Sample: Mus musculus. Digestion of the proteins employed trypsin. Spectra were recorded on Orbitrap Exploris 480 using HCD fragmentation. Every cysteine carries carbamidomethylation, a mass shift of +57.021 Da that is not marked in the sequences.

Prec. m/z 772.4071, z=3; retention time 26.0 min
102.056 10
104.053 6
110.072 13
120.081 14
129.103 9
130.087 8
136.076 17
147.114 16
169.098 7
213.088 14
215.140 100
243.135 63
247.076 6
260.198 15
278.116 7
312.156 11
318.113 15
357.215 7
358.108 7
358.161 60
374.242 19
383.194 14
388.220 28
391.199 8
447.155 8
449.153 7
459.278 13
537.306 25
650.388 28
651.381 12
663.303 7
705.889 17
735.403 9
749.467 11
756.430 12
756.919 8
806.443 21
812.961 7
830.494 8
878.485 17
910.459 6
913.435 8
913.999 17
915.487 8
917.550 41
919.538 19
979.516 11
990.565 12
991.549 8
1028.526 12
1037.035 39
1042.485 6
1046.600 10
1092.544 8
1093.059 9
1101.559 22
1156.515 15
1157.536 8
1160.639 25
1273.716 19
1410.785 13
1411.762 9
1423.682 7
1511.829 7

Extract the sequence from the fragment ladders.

Precursor m/z 772.4071, charge 3+, neutral mass 2314.199 Da.

y series (read from the C-terminus; start 19.018, water plus a proton):
y1 147.114: +128.096 = K
y2 260.198: +113.084 = L/I
y3 374.242: +114.044 = N
y4 537.306: +163.064 = Y
y5 650.388: +113.082 = L/I
y6 749.467: +99.079 = V
y8 917.550: +168.083 = a gap that fits A + P (order open)
y9 1046.600: +129.050 = E
y10 1160.639: +114.039 = N
y11 1273.716: +113.077 = L/I
y12 1410.785: +137.069 = H
y13 1511.829: +101.044 = T
What is left from the last y ion to MH+: 803.38 = an unassigned stretch

b series, reading in from the N-terminus, initial value a proton (1.007):
b2 243.135: +242.128 = a gap that fits E + L/I, or K + N (order open)
b3 358.161: +115.026 = D
b ion 1042.485: +684.324 = an unassigned stretch

Joining the ladders at b 358.161 and y 1511.829: 446.22 = an unassigned stretch

Sequence with mass gaps: (242.128 Da)D(446.22 Da)THLNE(168.083 Da)VLYNLK. Read L as L or I.

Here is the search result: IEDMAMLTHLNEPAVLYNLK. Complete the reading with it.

242.128 Da is IE, whose residues add up to 242.127.
446.22 Da is MAML, whose residues add up to 446.202.
168.083 Da is PA, whose residues add up to 168.090.
The peptide's calculated mass is 2314.170 Da.

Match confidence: 90%
Matched peaks: 102.056 immonium E; 104.053 immonium M; 110.072 immonium H; 129.103 y1-18; 130.087 y1-17; 136.076 immonium Y; 147.114 y1; 169.098 internal-PA; 215.140 a2; 243.135 b2; 247.076 internal-DM; 260.198 y2; 278.116 internal-YN; 318.113 internal-DMA; 357.215 y3-17; 358.161 b3; 374.242 y3; 391.199 internal-LYN; 447.155 internal-EDMA; 449.153 internal-DMAM; 459.278 y8(2+); 537.306 y4; 650.388 y5; 705.889 y12(2+); 749.467 y6; 812.961 y14(2+); 878.485 y15(2+); 913.999 y16(2+); 917.550 y8; 979.516 y17(2+); 1028.526 y18-17(2+); 1037.035 y18(2+); 1042.485 b9; 1046.600 y9; 1092.544 y19-18(2+); 1101.559 y19(2+); 1160.639 y10; 1273.716 y11; 1410.785 y12; 1511.829 y13